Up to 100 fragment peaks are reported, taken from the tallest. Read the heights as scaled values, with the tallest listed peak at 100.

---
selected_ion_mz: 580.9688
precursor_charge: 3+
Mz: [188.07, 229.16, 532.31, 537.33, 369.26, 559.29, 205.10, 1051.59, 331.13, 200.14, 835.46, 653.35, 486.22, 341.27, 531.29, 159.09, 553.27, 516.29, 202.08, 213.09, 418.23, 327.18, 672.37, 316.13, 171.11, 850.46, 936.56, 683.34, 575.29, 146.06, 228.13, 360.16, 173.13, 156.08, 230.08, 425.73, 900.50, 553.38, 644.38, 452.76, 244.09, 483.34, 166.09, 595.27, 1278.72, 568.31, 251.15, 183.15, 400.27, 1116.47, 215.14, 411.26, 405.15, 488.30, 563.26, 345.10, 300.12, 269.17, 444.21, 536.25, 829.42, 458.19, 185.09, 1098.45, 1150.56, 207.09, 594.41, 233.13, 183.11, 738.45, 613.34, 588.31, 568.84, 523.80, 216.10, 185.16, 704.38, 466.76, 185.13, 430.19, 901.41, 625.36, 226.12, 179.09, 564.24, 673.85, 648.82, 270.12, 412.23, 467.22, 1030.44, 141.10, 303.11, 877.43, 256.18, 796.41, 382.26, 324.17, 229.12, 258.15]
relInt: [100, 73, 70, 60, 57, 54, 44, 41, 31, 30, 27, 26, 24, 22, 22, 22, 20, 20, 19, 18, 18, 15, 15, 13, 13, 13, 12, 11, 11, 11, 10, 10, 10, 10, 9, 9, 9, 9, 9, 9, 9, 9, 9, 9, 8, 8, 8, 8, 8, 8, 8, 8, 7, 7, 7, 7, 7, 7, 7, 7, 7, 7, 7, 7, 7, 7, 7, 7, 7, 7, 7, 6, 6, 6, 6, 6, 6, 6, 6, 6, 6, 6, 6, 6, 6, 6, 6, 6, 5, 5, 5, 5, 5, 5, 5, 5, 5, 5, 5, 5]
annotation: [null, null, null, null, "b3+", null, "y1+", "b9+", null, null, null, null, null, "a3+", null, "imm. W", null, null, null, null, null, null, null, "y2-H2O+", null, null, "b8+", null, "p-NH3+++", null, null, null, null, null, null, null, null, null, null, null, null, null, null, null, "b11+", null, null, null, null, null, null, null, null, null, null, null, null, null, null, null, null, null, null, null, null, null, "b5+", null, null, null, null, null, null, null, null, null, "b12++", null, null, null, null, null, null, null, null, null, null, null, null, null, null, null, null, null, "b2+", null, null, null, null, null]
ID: RVIPKINDDINEEW
Assignment confidence: 99%
Monoisotopic mass: 1739.8842 Da
Backbone bonds with an ion: 8 of 13
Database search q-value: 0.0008
Source protein: NADH-ubiquinone oxidoreductase 75 kDa subunit, mitochondrial (nuo-5, Q9N4Y8)
Position in protein: 275-288
Organism: Caenorhabditis elegans
Precursor neutral mass: 1739.885 Da

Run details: The material is from Caenorhabditis elegans. Experimental condition: strain: syp-4::ha(ie29); gfp::cosa-1(meIs8); genotype: HA-tagged SYP-4, GFP-tagged COSA-1; material: meiotic nuclei from germline; time: young adult (48 hours after L1); medium: peptone-enriched nematode growth medium with E. coli OP50; treatment: bait: anti-HA antibody (SYP-4::HA); extract: anti-HA immunoprecipitation, in-gel digestion. Digestion was done with chymotrypsin.